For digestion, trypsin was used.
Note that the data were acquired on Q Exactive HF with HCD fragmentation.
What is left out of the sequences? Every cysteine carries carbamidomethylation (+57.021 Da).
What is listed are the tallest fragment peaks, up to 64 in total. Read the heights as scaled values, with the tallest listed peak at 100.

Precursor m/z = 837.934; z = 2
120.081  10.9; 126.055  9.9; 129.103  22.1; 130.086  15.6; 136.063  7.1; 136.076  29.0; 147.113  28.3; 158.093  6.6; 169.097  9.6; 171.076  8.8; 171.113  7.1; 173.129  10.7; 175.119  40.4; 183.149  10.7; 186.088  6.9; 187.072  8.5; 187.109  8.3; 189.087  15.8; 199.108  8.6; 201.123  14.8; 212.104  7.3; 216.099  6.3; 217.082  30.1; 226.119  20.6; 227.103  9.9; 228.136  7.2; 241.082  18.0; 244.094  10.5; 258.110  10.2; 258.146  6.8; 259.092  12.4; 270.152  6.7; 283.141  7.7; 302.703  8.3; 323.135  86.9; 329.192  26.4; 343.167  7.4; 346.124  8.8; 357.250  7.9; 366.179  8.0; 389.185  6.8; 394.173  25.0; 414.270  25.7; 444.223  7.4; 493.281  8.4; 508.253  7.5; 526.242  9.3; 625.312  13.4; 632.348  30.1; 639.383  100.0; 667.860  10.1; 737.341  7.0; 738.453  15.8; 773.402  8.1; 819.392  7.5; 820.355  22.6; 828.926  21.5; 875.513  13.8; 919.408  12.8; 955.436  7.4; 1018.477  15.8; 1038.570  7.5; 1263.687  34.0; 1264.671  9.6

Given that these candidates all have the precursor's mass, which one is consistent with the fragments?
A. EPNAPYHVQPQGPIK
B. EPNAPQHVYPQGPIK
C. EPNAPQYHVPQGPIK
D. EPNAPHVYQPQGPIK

Selected: C, EPNAPQYHVPQGPIK. b and y ions matched: 9 for A, 10 for B, 12 for C and 9 for D.

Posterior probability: 99%
Assigned peaks:
mz,ion
147.11,y1+ +K
357.25,y3+ +PI
414.27,y4+ +G
639.38,y6+ +PQ
738.45,y7+ +V
875.51,y8+ +H
1038.57,y9+ +Y
1263.69,y11+ +PQ
632.35,y11++
667.86,y12++ +A
773.40,y14++ +PN
227.10,b2+ +EP
129.10,y1-H2O+
130.09,y1-NH3+
323.14,b3-H2O+
394.17,b4-H2O+
919.41,b8-H2O+
1018.48,b9-H2O+
199.11,a2+
828.93,prec-H2O++
158.09,internal NA-CO
169.10,internal AP
186.09,internal NA
212.10,internal PN
226.12,internal PQ
283.14,internal PNA
389.19,internal PQY
493.28,internal PQGPI
508.25,internal PNAPQ
526.24,internal PQYH
625.31,internal PQYHV
136.08,immonium Y